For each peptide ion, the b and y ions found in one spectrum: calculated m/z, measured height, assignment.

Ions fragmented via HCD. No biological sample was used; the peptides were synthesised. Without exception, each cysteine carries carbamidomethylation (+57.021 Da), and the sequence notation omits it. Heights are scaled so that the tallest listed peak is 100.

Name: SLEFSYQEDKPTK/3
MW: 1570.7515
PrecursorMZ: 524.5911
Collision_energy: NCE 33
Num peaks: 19
147.113 21 y1+
201.123 100 b2+
248.160 15 y2+
294.671 2 y5++
330.166 16 b3+
345.213 89 y3+
423.222 18 y7++
473.308 56 y4+
504.753 39 y8++
548.269 81 y9++
588.335 33 y5+
621.804 75 y10++
686.325 68 y11++
717.378 66 y6+
742.867 5 y12++
845.436 72 y7+
1008.500 45 y8+
1095.532 71 y9+
1242.600 4 y10+

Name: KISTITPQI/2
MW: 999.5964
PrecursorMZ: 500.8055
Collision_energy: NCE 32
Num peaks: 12
132.102 42 y1+
242.186 7 b2+
260.160 17 y2+
322.703 6 b6++
329.218 6 b3+
357.213 91 y3+
430.266 13 b4+
458.261 22 y4+
543.350 35 b5+
644.398 100 b6+
741.451 12 b7+
869.509 31 b8+

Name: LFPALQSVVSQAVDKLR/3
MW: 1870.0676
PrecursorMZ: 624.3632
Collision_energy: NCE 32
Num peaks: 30
175.119 9 y1+
208.653 4 y3++
261.160 19 b2+
288.203 3 y2+
315.700 3 y5++
351.219 3 y6++
358.213 1 b3+
415.248 2 y7++
416.298 14 y3+
429.250 1 b4+
458.764 8 y8++
508.298 6 y9++
531.325 12 y4+
557.833 4 y10++
601.349 18 y11++
630.393 12 y5+
665.378 21 y12++
701.430 17 y6+
721.920 36 y13++
757.424 29 b7+
757.438 29 y14++
805.965 100 y15++
829.489 9 y7+
879.499 2 y16++
916.521 24 y8+
1015.589 21 y9+
1114.658 5 y10+
1201.690 15 y11+
1329.749 4 y12+
1442.833 1 y13+

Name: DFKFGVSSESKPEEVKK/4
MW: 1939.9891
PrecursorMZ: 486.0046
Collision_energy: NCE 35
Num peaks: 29
147.113 58 y1+
187.642 2 y3++
263.103 11 b2+
275.208 26 y2+
298.147 1 b5++
365.211 16 y6++
374.276 13 y3+
387.543 6 y10+++
391.198 10 b3+
416.554 8 y11+++
429.258 10 y7++
472.774 35 y8++
503.319 10 y4+
537.295 32 y9++
560.305 16 y15+++
580.812 82 y10++
595.287 83 b5+
609.328 3 y16+++
624.328 85 y11++
632.361 7 y5+
673.862 3 y12++
694.356 33 b6+
702.372 10 y13++
729.414 100 y6+
775.907 6 y14++
781.388 6 b7+
857.509 7 y7+
944.541 11 y8+
1073.584 2 y9+

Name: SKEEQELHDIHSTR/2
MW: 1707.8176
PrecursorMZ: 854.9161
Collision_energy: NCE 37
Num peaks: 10
175.119 25 y1+
216.134 32 b2+
345.177 27 b3+
363.199 42 y3+
500.258 48 y4+
613.342 100 y5+
728.369 69 y6+
865.427 68 y7+
978.512 58 y8+
1235.613 37 y10+

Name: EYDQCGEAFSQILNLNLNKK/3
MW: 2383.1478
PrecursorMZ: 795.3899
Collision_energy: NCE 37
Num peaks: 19
147.113 24 y1+
275.208 16 y2+
293.113 7 b2+
389.251 49 y3+
408.140 5 b3+
478.798 5 y8++
502.335 31 y4+
616.378 53 y5+
642.885 8 y11++
716.420 6 y12++
729.462 36 y6+
843.505 72 y7+
953.331 7 b8+
956.589 100 y8+
1069.673 45 y9+
1197.731 16 y10+
1284.763 38 y11+
1431.832 5 y12+
1502.869 7 y13+

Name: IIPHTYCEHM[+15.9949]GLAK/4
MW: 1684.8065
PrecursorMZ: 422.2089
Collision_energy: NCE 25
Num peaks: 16
147.113 16 y1+
218.150 4 y2+
227.175 10 b2+
388.255 5 y4+
433.527 8 b10+++
454.869 26 y11+++
481.215 24 y8++
487.220 100 y12+++
524.915 8 y13+++
535.291 6 y5+
562.747 5 y9++
613.271 15 y10++
672.350 4 y6+
681.800 12 y11++
730.326 4 y12++
961.423 4 y8+